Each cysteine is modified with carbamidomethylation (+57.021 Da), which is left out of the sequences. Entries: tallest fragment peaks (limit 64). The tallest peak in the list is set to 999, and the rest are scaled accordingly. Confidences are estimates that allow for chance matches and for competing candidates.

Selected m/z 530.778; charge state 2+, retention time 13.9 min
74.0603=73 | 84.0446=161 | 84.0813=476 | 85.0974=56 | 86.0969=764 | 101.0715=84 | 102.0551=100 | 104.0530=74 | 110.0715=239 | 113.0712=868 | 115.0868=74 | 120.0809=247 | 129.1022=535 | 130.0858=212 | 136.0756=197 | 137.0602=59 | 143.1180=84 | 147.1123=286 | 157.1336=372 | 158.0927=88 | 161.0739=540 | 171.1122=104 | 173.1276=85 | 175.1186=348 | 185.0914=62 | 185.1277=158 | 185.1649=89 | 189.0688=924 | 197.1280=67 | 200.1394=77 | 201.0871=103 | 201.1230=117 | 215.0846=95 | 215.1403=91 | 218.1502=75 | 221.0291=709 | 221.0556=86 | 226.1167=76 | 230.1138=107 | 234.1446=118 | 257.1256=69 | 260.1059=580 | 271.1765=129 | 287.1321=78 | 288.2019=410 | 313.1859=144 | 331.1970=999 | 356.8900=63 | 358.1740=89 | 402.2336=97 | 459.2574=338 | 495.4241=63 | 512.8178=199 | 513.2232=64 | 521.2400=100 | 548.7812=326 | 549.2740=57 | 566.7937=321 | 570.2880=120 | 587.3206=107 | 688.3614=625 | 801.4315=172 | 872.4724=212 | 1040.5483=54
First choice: GMAITQGAPSK
Assignment confidence: firm, 99%
Modified residues: none
Formula: C44H77N13O15S
Monoisotopic mass: 1059.5383 Da
Protein match: Uncharacterized protein RSN1 (RSN1, Q03516)
Position in protein: 461-471
Species: Saccharomyces cerevisiae
Stretches of unproven order: G1-M2, T5-Q6
Peak labels:
mz,ion
147.1123,y1
234.1446,y2
331.1970,y3
402.2336,y4
459.2574,y5
688.3614,y7
189.0688,b2
260.1059,b3
129.1022,y1-H2O
130.0858,y1-NH3
313.1859,y3-H2O
570.2880,y6-NH3
161.0739,a2
157.1336,int AI-CO
185.0914,int PS
185.1277,int AI
197.1280,int IT-H2O
215.1403,int IT
226.1167,int GAP
230.1138,int TQ
257.1256,int QGA
287.1321,int TQG
358.1740,int TQGA
74.0603,imm. T
84.0446,imm. Q-NH3
84.0813,imm. K-NH3
86.0969,imm. L/I
101.0715,imm. Q
104.0530,imm. M

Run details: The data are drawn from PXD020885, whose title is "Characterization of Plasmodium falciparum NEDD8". The sample was taken from Saccharomyces cerevisiae. Sample conditions: strain: BY4741; material: anti-HA immunoprecipitate of cell lysate; genotype: wild type; treatment: anti-HA immunoprecipitation; medium: YPD; extract: in-gel tryptic digest. The protease used was trypsin. Run on Q Exactive HF, fragmented with HCD.